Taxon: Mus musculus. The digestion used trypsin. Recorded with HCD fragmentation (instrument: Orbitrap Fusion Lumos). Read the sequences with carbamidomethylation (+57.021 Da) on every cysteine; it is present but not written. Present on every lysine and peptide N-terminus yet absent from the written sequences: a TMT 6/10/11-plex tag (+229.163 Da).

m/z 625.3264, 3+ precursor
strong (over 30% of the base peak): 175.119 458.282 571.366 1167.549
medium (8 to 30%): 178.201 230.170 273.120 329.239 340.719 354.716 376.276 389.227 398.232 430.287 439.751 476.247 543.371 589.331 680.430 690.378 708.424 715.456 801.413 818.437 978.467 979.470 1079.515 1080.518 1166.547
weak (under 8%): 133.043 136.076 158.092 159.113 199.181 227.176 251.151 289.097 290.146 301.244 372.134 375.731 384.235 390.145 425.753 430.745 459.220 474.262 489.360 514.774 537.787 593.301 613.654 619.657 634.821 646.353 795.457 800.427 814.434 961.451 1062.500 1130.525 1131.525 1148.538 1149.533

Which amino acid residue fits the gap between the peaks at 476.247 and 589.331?
The gap amounts to 113.084; the matching residue is leucine or isoleucine (L/I) at residue mass 113.084.

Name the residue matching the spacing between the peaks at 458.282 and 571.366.
The residue matching the gap of 113.084 is leucine or isoleucine (L/I), residue mass 113.084.

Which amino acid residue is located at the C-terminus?
Arginine [R].

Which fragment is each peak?
y1	175.119
y2	290.146
y4	476.247
y5	589.331
y6	690.378
y7	818.437
y8	978.467
y9	1079.515
y10	1166.547
b1	329.239
b2	458.282
b3	571.366
b4	708.424
b4++	354.716
b5	795.457
b5++	398.232
y1-NH3	158.092
y2-NH3	273.120
y4-NH3	459.220
y7-H2O	800.427
y7-NH3	801.413
y10-H2O	1148.538
b5-H2O++	389.227
b6-H2O++	439.751
a1	301.244
a2	430.287
a3	543.371
a4	680.430
precursor-NH3+++	619.657
int. LH	251.151
int. CQ	289.097
int. TCQ-H2O	372.134
int. TCQ	390.145
imm. C(cam)	133.043
tag ion	230.170
y8 isotope	979.470
y9 isotope	1080.518

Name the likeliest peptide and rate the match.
{"VELHSTCQTISVDR": "very strong"}

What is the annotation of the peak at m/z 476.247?
m/z 476.247 corresponds to y4, i.e. the last 4 residues (SVDR), charge 1+.